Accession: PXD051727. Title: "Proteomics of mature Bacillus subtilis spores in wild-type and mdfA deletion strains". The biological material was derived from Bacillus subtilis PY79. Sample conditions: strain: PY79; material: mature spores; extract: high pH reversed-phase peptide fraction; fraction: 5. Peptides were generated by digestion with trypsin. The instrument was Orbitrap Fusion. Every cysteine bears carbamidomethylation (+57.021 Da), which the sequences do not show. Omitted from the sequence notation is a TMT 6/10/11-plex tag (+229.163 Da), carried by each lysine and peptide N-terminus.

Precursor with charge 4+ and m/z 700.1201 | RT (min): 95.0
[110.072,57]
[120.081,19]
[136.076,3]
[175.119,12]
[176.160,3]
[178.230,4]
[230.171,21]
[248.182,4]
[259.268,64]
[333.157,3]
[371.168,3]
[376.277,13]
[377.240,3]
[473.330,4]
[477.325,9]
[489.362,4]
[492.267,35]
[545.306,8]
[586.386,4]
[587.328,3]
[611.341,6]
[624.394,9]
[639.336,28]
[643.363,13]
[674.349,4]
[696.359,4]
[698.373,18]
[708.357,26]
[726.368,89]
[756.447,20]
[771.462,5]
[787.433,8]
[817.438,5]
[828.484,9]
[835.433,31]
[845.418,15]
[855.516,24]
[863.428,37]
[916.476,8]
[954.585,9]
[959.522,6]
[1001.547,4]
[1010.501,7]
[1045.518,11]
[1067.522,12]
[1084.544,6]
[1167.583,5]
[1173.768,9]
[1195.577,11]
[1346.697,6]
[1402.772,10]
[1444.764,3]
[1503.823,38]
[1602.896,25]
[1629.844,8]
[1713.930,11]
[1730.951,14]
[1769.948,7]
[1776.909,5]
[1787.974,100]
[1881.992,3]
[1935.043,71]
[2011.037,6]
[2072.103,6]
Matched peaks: 175.119 (y1 +R) | 545.306 (y4 +QIE) | 674.349 (y5 +E) | 787.433 (y6 +L) | 916.476 (y7 +E) | 1045.518 (y8 +E) | 1402.772 (y9 +K) | 1503.823 (y10 +T) | 1602.896 (y11 +V) | 1730.951 (y12 +Q) | 1787.974 (y13 +G) | 1935.043 (y14 +F) | 2072.103 (y15 +H) | 377.240 (b1 +F) | 492.267 (b2 +D) | 639.336 (b3 +F) | 726.368 (b4 +S) | 863.428 (b5 +H) | 1010.501 (b6 +F) | 1067.522 (b7 +G) | 1195.577 (b8 +Q) | 1881.992 (b12) | 2011.037 (b13 +E) | 1713.930 (y12-NH3) | 708.357 (b4-H2O) | 845.418 (b5-H2O) | 611.341 (a3) | 698.373 (a4) | 835.433 (a5) | 1167.583 (a8) | 333.157 (internal-FGQ) | 110.072 (Imm-H) | 120.081 (Imm-F) | 230.171 (whole tag)
Sequences that fit: {"FDFSHFGQVTKEELEQIER": "confident, 99%"}
Modified residues: only the fixed ones; Molecular formula: C121[13C]8H195N29[15N]2O38; Calculated monoisotopic mass: 2796.4488 Da; Intensity explained: 74%; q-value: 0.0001; From protein: Alanine--tRNA ligase (alaS, O34526); Neutral mass: 2796.451 Da; Residues the ladder does not order: Q16-E18